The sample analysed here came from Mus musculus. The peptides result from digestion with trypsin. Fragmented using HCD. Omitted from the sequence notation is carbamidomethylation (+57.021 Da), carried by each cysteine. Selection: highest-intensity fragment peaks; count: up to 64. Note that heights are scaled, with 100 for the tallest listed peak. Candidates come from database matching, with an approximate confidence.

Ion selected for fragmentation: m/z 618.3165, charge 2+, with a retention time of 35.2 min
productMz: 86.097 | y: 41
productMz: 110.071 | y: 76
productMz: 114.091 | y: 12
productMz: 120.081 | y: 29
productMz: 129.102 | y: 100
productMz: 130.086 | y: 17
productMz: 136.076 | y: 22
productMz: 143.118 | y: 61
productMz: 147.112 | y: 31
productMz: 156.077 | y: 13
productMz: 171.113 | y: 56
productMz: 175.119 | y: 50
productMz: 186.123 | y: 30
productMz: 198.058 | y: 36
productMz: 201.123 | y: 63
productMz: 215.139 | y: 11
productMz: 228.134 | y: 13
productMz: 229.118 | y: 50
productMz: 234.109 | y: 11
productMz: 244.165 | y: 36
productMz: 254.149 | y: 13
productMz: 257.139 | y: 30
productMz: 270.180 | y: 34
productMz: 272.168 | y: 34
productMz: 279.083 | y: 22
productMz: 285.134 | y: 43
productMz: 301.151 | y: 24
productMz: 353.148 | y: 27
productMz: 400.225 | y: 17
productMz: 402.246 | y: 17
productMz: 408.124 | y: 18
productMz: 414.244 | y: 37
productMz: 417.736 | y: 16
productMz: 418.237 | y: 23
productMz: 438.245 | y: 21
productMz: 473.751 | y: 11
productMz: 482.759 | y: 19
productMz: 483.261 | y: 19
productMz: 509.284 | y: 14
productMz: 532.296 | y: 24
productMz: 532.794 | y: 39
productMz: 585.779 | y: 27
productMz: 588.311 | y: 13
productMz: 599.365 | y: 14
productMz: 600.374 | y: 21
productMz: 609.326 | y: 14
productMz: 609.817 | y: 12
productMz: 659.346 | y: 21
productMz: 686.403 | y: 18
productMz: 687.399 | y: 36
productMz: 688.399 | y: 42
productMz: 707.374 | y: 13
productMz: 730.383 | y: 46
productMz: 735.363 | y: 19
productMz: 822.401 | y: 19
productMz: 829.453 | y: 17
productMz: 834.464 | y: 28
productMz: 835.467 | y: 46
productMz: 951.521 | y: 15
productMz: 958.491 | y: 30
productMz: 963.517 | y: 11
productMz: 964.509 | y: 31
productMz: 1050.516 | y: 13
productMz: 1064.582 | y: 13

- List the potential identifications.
  GKDIDGLSATMK
Confidence in the match: near certain, 99%
Alternative assignments: none in contention

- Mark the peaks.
  86.10,imm. L/I
129.10,y1-H2O
130.09,y1-NH3
147.11,y1
186.12,b2
285.13,b6-NH3++
301.15,b3
707.37,y7
822.40,y8
958.49,b10
1050.52,y10